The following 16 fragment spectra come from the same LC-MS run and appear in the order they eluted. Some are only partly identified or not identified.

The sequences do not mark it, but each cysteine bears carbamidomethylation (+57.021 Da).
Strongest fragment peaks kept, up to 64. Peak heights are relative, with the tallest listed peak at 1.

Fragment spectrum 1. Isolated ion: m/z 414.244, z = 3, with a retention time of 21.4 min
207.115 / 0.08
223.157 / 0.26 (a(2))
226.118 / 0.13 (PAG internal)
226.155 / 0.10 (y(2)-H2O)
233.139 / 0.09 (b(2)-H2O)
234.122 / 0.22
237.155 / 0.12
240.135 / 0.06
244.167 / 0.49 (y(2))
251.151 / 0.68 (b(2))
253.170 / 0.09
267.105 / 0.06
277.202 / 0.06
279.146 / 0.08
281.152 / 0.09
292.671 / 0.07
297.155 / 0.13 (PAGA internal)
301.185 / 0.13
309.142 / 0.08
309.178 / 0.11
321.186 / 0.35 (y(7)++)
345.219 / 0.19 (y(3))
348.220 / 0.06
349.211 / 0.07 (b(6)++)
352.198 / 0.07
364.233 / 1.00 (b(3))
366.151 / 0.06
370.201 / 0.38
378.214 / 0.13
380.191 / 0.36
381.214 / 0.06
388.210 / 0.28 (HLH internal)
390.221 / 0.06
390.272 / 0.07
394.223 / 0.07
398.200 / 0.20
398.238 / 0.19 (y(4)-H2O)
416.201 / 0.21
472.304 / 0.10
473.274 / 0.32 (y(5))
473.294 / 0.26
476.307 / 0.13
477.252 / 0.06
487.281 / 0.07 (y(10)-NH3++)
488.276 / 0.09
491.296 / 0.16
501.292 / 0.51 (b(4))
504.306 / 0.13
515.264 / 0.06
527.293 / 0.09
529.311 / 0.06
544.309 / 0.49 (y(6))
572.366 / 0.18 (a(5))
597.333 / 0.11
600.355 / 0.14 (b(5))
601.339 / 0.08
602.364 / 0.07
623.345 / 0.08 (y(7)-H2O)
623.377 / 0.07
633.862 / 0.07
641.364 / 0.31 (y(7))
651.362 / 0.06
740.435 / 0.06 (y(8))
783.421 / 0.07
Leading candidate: LHLHVPAGATPK - secure

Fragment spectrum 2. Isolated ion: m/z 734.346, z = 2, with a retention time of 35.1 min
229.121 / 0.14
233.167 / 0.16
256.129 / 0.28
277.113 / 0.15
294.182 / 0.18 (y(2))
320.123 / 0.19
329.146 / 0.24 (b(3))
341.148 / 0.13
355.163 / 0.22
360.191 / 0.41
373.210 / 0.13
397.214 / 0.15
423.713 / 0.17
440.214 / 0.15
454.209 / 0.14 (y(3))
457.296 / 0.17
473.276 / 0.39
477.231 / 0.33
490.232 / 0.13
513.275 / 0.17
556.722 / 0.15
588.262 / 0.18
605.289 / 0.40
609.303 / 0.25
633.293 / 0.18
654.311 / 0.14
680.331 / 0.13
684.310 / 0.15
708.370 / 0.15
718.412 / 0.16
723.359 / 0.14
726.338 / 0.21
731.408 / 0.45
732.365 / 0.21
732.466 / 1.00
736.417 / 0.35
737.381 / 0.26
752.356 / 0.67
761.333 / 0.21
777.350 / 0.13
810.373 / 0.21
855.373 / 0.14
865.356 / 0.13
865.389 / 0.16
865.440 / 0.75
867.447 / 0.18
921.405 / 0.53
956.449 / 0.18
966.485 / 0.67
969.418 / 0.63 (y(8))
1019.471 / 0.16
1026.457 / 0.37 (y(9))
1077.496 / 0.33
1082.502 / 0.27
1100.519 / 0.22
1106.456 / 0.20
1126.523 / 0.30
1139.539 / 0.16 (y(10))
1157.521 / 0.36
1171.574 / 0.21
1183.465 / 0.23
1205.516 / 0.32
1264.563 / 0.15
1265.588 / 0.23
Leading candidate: QAEIGGTEVECFK - probable

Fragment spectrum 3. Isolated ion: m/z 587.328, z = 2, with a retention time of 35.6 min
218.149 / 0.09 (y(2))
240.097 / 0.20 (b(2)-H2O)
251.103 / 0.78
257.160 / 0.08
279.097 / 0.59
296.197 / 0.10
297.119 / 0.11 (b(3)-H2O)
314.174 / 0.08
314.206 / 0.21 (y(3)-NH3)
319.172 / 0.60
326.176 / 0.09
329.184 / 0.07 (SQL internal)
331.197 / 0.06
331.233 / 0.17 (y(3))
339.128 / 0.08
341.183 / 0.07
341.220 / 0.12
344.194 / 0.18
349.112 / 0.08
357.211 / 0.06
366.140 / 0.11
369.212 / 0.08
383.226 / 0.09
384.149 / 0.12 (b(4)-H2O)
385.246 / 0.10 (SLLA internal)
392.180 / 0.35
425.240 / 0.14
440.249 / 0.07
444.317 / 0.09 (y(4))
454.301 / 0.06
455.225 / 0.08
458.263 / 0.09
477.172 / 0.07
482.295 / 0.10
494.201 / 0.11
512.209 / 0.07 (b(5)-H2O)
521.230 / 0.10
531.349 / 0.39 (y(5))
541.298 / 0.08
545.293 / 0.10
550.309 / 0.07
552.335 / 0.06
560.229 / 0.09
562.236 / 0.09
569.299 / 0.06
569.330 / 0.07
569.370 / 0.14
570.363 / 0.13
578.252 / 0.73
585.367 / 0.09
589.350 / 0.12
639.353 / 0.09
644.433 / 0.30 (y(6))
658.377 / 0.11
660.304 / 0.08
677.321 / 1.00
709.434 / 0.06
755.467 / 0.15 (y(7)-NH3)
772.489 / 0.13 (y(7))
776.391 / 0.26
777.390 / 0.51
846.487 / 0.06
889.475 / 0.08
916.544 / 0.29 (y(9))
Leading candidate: EQGSQLSLLAK - secure

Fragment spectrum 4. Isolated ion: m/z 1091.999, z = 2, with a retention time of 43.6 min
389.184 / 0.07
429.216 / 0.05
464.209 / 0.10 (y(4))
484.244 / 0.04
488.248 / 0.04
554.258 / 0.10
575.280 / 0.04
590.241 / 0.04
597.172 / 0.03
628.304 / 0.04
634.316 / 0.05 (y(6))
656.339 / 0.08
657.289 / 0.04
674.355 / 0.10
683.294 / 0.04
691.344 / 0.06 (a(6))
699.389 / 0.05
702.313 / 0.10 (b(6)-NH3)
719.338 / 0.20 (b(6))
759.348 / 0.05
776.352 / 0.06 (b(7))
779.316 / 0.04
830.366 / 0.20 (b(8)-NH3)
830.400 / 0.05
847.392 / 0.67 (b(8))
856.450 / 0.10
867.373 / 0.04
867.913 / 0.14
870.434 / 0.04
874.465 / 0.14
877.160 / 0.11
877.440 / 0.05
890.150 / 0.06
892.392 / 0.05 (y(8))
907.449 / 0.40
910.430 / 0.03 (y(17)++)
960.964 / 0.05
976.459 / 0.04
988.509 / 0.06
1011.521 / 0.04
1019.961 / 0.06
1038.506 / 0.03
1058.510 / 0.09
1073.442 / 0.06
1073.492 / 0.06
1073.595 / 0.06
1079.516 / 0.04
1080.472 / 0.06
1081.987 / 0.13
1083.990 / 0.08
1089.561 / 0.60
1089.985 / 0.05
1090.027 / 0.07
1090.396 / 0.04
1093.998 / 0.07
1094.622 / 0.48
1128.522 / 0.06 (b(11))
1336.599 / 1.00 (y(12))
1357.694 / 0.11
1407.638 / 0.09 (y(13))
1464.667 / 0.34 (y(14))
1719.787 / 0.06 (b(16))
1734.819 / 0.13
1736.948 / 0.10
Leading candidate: FSEQNIGAPPSYEEAVSDSR - probable

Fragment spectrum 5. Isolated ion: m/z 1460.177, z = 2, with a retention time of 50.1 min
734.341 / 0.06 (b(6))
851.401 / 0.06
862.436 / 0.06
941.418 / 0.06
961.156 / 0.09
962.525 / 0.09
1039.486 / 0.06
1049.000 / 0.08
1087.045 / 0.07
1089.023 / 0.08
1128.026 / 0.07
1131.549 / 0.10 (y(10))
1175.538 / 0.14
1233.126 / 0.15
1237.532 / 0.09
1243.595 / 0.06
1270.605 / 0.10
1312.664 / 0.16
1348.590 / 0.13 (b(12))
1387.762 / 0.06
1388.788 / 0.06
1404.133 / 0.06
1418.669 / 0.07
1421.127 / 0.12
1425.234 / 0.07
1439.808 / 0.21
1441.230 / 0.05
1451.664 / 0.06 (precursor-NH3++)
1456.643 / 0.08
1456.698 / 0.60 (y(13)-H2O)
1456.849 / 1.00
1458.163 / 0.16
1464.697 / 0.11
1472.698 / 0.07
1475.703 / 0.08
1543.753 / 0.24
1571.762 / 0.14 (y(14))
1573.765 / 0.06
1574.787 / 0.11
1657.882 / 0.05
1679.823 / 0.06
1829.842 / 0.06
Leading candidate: ALEEQYGGEEELPQTNPGFNNNPPFK - uncertain

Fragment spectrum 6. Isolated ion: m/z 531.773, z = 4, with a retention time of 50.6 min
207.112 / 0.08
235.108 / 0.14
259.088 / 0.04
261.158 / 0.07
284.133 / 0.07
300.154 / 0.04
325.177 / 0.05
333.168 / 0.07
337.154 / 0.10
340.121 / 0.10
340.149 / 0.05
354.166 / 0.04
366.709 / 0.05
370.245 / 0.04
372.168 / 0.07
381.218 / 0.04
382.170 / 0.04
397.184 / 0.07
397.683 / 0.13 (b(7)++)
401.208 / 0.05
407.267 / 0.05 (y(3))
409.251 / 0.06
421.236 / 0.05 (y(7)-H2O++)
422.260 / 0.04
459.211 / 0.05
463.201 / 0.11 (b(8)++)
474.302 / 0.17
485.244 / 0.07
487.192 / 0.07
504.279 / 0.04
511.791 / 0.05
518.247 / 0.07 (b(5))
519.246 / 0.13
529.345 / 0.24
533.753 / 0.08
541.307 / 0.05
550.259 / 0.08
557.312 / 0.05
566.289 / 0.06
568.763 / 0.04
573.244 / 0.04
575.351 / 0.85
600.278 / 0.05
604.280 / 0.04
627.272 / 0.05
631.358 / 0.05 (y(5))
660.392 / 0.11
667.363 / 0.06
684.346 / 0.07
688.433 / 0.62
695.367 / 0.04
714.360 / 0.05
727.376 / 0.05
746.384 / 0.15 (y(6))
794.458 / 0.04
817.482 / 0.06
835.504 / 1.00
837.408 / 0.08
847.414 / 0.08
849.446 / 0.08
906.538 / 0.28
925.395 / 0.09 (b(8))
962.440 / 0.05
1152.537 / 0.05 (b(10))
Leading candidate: SHVGHFEMLNLLDSHFLK - probable

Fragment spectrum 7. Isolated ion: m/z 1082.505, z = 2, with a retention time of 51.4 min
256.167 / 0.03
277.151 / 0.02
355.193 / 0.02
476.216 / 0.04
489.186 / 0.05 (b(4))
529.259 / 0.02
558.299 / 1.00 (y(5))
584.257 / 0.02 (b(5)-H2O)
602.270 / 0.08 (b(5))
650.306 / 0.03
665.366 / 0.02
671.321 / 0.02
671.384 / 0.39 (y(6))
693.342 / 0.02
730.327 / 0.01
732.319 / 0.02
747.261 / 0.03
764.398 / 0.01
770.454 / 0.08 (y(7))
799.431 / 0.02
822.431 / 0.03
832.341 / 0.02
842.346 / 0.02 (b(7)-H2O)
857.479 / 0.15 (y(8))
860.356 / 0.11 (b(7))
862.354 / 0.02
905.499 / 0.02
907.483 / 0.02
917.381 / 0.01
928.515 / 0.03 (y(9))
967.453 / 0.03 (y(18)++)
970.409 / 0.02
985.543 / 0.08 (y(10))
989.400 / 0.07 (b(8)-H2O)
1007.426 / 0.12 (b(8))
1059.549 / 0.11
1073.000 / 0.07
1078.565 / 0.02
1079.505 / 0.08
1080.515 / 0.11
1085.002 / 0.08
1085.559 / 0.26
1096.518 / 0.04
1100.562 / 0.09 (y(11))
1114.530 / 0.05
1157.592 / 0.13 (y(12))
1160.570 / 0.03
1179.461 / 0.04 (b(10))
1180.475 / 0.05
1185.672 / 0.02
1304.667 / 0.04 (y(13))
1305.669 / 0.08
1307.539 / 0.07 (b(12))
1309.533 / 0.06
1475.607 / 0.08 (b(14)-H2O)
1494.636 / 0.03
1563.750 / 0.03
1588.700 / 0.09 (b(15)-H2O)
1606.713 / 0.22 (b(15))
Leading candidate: TEEEIEEFGDGASVLPNTAR - secure

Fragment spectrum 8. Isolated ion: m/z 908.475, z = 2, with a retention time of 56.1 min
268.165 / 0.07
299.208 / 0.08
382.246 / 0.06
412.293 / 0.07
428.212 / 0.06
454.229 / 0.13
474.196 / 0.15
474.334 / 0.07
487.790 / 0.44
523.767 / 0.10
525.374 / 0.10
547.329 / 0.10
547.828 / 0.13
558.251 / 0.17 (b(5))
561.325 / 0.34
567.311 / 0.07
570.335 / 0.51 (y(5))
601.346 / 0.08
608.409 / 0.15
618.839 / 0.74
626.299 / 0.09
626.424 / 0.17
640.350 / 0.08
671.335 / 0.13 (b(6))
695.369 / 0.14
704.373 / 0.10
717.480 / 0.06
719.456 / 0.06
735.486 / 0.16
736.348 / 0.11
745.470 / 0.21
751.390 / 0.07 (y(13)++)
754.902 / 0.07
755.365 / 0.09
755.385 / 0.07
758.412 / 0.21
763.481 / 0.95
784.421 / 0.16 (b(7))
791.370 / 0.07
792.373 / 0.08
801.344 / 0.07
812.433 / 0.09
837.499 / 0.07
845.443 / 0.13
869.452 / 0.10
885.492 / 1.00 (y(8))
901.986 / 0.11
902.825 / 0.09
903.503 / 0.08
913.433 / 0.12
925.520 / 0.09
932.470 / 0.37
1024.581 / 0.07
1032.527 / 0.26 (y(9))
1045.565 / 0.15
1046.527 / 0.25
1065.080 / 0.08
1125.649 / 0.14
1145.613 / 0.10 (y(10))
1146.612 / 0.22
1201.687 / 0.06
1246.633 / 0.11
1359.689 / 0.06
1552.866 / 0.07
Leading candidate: SNINEILM[Oxidation]PAFPGQLR - probable

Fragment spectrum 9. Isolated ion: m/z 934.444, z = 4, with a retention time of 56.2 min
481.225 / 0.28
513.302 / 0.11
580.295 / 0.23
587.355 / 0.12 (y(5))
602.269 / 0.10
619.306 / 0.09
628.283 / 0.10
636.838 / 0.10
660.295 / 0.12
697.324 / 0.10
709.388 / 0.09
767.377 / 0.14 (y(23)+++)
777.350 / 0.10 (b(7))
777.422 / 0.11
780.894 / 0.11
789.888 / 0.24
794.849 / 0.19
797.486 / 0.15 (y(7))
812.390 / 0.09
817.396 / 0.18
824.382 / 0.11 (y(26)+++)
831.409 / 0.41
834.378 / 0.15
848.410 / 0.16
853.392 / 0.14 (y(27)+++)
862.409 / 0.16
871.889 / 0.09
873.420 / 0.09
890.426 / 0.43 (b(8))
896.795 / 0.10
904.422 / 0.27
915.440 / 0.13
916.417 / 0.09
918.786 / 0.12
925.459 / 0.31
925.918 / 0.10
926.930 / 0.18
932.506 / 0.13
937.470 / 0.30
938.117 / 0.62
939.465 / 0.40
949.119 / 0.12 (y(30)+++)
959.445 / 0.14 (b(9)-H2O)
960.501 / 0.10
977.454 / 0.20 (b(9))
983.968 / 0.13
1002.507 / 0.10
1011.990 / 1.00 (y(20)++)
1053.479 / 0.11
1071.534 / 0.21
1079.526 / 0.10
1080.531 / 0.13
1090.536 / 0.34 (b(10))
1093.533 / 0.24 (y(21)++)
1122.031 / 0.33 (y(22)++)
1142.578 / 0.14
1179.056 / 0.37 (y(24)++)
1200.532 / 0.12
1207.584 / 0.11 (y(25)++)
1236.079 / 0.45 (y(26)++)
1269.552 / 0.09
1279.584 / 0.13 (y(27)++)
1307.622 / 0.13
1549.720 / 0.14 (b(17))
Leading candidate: LESGFNELSISSGGGGGYGSGSGFGM[Oxidation]ISDVDPINTKPK - probable

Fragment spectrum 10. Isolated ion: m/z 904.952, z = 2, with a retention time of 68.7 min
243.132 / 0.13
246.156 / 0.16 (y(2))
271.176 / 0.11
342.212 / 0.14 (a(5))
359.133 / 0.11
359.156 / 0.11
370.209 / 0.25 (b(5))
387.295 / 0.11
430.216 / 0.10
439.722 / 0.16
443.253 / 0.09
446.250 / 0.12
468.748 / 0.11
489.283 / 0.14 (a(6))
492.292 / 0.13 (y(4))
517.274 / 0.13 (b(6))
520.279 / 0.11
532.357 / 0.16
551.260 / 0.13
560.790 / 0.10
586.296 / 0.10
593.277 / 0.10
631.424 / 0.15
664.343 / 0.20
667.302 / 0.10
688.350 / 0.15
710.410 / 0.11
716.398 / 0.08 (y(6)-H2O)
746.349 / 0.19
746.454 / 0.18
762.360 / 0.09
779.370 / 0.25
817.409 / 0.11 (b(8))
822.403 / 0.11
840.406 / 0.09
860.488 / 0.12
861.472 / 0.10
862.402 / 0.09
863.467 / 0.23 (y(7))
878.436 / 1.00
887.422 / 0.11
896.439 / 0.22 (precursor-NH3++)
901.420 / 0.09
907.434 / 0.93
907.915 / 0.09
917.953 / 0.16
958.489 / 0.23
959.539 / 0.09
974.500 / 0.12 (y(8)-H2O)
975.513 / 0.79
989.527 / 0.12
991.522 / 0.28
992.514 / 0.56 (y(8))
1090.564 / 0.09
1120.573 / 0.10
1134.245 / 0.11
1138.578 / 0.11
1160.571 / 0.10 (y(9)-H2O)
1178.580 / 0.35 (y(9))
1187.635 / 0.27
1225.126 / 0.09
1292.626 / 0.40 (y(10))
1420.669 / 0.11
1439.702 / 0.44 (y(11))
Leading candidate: AAGGLFNWEEEIFVAR - probable

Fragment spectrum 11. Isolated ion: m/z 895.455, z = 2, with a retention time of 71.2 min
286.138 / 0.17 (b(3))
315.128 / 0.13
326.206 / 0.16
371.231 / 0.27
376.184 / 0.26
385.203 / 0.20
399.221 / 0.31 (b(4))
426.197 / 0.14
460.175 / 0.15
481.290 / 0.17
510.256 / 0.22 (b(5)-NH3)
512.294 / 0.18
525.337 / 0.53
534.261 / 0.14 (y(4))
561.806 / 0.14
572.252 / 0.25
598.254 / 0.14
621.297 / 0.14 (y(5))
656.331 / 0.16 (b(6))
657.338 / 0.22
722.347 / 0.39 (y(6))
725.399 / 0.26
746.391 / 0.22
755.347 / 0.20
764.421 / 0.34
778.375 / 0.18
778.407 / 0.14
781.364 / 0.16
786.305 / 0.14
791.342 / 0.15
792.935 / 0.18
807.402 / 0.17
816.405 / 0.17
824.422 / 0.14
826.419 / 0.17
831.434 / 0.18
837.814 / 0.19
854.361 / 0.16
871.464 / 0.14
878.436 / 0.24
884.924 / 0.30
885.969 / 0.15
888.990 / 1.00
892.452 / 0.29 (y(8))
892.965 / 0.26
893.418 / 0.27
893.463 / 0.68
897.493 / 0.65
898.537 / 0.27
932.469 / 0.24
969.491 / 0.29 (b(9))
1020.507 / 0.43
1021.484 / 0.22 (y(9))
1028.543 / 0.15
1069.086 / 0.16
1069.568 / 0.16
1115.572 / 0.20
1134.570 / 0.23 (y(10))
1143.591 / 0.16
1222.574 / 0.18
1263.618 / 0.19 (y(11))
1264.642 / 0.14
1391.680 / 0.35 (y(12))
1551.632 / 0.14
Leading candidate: IDGIQELEAVTSEMVR - secure

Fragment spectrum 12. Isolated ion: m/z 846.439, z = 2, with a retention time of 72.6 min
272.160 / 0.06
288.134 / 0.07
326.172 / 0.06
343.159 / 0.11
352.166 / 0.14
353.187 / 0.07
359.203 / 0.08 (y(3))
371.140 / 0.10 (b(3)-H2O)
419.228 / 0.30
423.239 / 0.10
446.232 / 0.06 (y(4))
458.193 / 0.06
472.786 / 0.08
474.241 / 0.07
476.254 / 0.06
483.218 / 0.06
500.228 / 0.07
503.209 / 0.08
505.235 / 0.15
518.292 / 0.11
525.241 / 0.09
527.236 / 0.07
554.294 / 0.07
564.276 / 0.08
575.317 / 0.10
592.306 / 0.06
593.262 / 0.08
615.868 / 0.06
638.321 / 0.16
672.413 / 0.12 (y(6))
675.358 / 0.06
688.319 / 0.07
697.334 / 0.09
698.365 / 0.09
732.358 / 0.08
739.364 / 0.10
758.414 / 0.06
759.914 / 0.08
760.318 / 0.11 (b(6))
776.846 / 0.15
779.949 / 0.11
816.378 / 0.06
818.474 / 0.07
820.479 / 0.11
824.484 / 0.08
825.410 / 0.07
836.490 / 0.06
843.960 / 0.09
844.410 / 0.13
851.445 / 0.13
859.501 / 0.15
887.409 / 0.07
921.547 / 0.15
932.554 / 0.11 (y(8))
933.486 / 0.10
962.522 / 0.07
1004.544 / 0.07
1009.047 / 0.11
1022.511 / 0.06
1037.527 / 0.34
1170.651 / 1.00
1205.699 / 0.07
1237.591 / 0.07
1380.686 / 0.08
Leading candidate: EQMEEILFLLSPSR - probable

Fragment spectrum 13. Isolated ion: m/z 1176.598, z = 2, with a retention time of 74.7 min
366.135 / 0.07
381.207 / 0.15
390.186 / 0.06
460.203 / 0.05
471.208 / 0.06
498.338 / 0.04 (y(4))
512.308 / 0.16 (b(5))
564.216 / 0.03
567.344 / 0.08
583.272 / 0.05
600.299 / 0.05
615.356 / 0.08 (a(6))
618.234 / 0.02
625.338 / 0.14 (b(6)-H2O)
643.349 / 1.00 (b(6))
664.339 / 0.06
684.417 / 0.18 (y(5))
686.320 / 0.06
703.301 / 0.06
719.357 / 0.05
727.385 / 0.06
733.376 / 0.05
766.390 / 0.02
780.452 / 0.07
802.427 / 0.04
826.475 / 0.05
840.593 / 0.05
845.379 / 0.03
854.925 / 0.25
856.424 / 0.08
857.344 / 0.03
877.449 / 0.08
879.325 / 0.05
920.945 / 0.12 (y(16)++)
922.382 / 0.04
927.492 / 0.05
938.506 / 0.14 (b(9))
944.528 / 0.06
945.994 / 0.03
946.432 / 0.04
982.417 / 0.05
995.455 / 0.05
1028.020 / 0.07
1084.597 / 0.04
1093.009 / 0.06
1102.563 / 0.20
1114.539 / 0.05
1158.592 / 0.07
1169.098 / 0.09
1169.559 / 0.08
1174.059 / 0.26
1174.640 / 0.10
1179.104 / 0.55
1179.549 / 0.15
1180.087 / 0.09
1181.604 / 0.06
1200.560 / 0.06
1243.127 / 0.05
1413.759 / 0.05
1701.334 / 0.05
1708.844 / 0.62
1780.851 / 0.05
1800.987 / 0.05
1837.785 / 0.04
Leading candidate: TPSLLMPPTPIMCGGDWPLLR - probable

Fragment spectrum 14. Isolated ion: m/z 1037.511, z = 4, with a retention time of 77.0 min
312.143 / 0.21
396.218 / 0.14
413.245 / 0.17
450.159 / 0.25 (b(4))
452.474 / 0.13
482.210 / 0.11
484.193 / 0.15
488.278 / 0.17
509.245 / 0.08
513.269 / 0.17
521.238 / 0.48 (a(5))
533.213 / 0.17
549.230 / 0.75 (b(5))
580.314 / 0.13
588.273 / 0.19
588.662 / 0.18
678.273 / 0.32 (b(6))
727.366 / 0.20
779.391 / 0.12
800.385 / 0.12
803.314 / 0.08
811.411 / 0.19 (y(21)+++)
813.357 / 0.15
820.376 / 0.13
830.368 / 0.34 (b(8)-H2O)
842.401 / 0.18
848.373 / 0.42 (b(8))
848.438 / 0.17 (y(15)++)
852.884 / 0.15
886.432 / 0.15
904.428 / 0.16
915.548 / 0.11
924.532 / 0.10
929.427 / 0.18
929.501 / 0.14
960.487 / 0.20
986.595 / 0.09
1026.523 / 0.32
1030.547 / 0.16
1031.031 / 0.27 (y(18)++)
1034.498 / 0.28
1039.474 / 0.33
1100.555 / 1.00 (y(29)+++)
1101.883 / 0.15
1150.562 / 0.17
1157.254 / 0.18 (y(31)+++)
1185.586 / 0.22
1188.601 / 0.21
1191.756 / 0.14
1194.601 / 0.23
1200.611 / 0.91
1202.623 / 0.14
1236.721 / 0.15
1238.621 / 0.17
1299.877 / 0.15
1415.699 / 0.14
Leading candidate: DGYNVEGLPENAETLIEEIIHDKEAQFSSPNLNVAYK - uncertain

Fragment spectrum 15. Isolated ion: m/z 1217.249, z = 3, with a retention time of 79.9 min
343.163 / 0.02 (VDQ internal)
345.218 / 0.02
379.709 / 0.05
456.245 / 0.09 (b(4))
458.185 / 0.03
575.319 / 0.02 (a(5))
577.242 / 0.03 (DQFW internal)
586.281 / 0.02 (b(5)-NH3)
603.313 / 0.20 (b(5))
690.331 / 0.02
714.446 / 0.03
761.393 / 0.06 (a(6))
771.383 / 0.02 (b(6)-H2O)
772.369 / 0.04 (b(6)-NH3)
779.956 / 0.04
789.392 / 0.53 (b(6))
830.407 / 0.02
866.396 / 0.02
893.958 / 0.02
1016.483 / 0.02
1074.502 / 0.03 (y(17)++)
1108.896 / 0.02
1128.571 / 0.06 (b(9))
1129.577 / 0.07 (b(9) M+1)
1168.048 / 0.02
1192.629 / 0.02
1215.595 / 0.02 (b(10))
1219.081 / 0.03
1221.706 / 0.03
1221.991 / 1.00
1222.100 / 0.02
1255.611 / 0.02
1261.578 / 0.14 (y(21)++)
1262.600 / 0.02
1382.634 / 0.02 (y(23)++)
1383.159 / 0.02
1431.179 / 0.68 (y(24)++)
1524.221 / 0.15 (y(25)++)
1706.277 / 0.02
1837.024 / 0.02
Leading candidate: LVDQFWPEISTSVPIIESLYEDEEFDQHQR - uncertain

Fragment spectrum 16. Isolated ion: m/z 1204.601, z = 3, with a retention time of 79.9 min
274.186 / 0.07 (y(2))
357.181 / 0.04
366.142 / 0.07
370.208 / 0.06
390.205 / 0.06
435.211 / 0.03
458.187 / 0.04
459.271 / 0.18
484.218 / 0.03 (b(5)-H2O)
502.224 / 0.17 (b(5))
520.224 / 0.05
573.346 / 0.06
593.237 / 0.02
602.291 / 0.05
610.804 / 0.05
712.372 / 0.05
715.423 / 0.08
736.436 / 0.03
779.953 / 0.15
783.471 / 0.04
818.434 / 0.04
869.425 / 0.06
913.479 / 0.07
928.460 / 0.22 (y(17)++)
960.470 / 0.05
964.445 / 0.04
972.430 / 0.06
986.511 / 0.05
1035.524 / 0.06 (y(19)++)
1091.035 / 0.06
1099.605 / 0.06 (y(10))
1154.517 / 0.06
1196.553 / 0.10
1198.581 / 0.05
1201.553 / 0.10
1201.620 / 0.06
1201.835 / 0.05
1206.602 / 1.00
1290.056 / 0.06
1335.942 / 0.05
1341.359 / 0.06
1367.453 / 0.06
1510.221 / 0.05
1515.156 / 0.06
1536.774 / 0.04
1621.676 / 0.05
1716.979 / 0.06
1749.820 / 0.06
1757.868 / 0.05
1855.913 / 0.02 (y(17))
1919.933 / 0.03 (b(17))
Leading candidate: QSQSAPLTVEEQIMTIYTGTNGYLDGLEIGQVR - probable

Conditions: The sample was sourced from Arabidopsis thaliana. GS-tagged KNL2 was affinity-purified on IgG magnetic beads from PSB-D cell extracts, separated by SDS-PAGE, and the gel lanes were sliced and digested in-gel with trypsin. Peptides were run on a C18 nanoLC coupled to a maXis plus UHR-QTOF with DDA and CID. Sample details: extract: IgG bead affinity purification, in-gel tryptic digest. Enzymatic digestion was performed using trypsin. Mass spectrometer: maXis.